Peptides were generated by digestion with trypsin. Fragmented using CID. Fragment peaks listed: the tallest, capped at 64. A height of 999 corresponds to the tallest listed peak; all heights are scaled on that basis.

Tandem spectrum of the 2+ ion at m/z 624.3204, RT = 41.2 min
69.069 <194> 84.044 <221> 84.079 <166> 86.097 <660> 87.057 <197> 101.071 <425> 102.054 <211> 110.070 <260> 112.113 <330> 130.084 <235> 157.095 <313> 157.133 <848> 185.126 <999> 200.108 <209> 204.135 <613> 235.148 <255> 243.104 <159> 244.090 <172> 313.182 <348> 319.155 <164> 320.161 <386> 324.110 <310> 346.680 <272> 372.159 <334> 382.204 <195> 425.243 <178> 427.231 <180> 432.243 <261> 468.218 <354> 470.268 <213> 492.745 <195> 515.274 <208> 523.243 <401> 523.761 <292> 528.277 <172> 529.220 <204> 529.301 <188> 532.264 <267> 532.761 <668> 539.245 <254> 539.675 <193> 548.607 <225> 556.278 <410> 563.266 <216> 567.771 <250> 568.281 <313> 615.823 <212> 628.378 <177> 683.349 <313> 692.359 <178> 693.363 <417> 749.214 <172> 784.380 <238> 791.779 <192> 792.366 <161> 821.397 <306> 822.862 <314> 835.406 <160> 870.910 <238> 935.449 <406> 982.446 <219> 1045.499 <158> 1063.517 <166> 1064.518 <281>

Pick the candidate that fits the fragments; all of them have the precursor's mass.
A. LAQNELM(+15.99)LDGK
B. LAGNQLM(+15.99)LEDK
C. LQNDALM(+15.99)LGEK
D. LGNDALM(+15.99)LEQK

Option A. In terms of matched b and y ions, the counts are 14 for A, 4 for B, 1 for C and 1 for D.

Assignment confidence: very strong
Fragment annotation:
| m/z | ion |
|---|---|
| 204.135 | y(2) |
| 319.155 | y(3) |
| 432.243 | y(4) |
| 692.359 | y(6) |
| 346.680 | y(6)(2+) |
| 821.397 | y(7) |
| 935.449 | y(8) |
| 468.218 | y(8)(2+) |
| 1063.517 | y(9) |
| 532.264 | y(9)(2+) |
| 567.771 | y(10)(2+) |
| 185.126 | b(2) |
| 313.182 | b(3) |
| 427.231 | b(4) |
| 556.278 | b(5) |
| 130.084 | y(1)-NH3 |
| 1045.499 | y(9)-H2O |
| 523.243 | y(9)-H2O(2+) |
| 539.245 | b(5)-NH3 |
| 157.133 | a(2) |
| 528.277 | a(5) |
| 244.090 | int(NE) |
| 84.044 | imm(E-H2O) |
| 84.079 | imm(K-NH3) |
| 86.097 | imm(L/I) |
| 101.071 | imm(Q) |
| 102.054 | imm(E) |